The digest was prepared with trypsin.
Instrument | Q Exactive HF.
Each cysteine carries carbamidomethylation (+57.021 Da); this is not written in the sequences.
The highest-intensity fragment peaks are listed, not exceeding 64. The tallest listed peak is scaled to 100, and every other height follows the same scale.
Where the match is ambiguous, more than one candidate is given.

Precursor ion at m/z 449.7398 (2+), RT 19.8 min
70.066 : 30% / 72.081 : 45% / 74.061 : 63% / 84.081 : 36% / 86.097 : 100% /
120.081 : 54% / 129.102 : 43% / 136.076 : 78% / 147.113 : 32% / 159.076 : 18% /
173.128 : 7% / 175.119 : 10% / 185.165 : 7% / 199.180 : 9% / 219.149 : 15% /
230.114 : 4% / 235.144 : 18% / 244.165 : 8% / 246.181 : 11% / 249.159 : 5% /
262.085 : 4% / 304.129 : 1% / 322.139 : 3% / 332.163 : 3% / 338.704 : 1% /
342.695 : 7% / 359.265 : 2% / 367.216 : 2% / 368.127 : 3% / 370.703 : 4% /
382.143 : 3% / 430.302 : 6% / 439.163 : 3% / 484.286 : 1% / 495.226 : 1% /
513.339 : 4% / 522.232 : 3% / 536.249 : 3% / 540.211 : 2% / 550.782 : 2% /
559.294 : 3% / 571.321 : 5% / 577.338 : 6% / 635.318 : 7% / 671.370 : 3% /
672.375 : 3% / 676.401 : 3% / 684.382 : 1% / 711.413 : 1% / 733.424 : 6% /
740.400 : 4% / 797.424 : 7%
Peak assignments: 72.081 [imm. V], 74.061 [a1], 84.081 [imm. K-NH3], 86.097 [imm. L/I], 129.102 [y1-H2O], 136.076 [imm. Y], 147.113 [y1], 159.076 [b2], 246.181 [y2], 304.129 [b3-H2O], 322.139 [b3], 332.163 [int(M(+15.99)AI)], 338.704 [y6-CH4SO++], 359.265 [y3], 368.127 [int(GYM(+15.99))], 370.703 [y6++], 382.143 [int(YM(+15.99)A)], 430.302 [y4], 439.163 [int(GYM(+15.99)A)], 495.226 [int(YM(+15.99)AI)], 513.339 [y5-CH4SO], 540.211 [b5], 577.338 [y5], 676.401 [y6-CH4SO], 733.424 [y7-CH4SO], 740.400 [y6], 797.424 [y7]
Putative peptide: TGYM(+15.99)AIVK
Probability correct: 0.99
Calculated monoisotopic mass: 897.4630 Da; Precursor error: +2.3 ppm; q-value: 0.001; Neutral mass: 897.465 Da; Order taken from the database: none